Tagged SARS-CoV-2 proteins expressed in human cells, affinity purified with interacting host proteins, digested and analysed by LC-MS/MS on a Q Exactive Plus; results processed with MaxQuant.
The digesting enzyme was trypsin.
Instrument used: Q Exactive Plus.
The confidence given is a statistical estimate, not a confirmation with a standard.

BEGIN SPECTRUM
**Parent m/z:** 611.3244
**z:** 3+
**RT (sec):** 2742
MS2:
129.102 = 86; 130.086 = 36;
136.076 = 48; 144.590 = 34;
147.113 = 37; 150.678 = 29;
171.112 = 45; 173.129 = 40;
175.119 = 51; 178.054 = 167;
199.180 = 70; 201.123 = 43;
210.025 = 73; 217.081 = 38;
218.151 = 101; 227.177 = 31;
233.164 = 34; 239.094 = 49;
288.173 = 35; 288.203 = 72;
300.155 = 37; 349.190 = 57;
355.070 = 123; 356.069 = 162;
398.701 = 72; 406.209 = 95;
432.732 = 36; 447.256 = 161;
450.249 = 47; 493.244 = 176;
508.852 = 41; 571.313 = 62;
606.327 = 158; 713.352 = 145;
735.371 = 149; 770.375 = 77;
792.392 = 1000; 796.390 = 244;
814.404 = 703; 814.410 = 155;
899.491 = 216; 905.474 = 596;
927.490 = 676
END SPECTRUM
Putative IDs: {"VSRPSADTIIGELSGMAK": "99%"}
Modifications: none; Molecular formula: C77H134N22O27S; Bonds covered: 11 of 17; Neutral mass: 1830.951 Da; Stretches of unproven order: V1-D7
Annotation:
- y1-H2O, 129.102
- y1-NH3, 130.086
- y1, 147.113
- internal-IG, 171.112
- internal-II-CO, 199.180
- y2-NH3, 201.123
- internal-DT, 217.081
- y2, 218.151
- internal-II, 227.177
- internal-IGE, 300.155
- y3, 349.190
- b8-H2O 2+, 398.701
- y4, 406.209
- y5, 493.244
- y6, 606.327
- b7, 713.352
- y7, 735.371
- y8, 792.392
- b8-H2O, 796.390
- b8, 814.404
- a9, 899.491
- y9, 905.474
- b9, 927.490